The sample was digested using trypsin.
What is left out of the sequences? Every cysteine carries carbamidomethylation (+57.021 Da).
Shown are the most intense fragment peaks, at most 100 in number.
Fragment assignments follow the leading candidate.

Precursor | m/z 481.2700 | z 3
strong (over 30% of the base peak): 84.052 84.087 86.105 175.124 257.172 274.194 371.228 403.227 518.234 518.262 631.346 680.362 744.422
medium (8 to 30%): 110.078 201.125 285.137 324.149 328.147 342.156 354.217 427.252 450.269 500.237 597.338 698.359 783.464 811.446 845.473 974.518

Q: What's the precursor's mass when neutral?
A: First m/z − 1.00728, then × 3: 1440.788 Da.

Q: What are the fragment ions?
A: 175.124 is y1, 274.194 is y2, 403.227 is y3, 518.262 is y4, 631.346 is y5, 744.422 is y6, 845.473 is y7, 974.518 is y8, 371.228 is b3, 597.338 is b5, 698.359 is b6, 811.446 is b7, 500.237 is y4-H2O, 450.269 is b4-H2O, 680.362 is b6-H2O, 783.464 is a7, 328.147 is internal PET

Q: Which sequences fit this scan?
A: KLEPETLLDEVR, 0.99

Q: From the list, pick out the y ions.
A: y1, y2, y3, y4, y5, y6, y7 and y8.

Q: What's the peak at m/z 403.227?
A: m/z 403.227 is y3: the last 3 residues (EVR), charge 1+.

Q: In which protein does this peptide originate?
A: Aconitate hydratase B (acnB, P56418, Helicobacter pylori), residues 320 to 331.

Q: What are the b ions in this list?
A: b3, b5, b6 and b7.